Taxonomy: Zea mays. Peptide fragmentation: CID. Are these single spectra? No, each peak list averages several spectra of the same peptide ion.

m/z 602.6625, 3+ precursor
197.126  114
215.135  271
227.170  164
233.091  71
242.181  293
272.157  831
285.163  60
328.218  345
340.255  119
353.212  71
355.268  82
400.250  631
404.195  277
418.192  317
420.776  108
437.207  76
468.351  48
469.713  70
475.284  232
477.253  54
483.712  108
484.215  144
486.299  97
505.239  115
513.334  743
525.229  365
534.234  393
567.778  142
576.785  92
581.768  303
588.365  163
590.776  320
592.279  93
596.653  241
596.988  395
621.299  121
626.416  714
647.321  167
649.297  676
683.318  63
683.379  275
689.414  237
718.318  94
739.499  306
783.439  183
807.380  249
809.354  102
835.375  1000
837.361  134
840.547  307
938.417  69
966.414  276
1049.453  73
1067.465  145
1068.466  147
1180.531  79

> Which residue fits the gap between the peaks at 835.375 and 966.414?
Measured gap 131.039 versus residue mass 131.040: a match to methionine (M).

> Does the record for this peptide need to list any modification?
Nope.

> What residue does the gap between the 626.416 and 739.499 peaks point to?
The observed gap, 113.083, agrees with the residue mass of leucine or isoleucine (L/I), 113.084.

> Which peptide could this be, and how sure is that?
RQGYSGWMTLLLKPVG (99%)

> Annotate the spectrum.
internal PV at 197.126; internal TL at 215.135; internal LL at 227.170; internal MT at 233.091; internal LK at 242.181; y3 at 272.157; b2 at 285.163; internal TLL at 328.218; internal LLL at 340.255; internal LLK at 355.268; y4 at 400.250; b7^2+ at 418.192; y8^2+ at 420.776; internal LLLK at 468.351; a4 at 477.253; b8^2+ at 483.712; y9^2+ at 486.299; b4 at 505.239; y5 at 513.334; b9-H2O^2+ at 525.229; b9^2+ at 534.234; b10-H2O^2+ at 581.768; b10^2+ at 590.776; b5 at 592.279; parent-H2O^3+ at 596.653; parent-NH3^3+ at 596.988; a6 at 621.299; y6 at 626.416; b11^2+ at 647.321; b6 at 649.297; y7 at 739.499; a7 at 807.380; b7 at 835.375; y8 at 840.547; a8 at 938.417; b8 at 966.414; b9-H2O at 1049.453; b9 at 1067.465; b9 isotope at 1068.466; b10 at 1180.531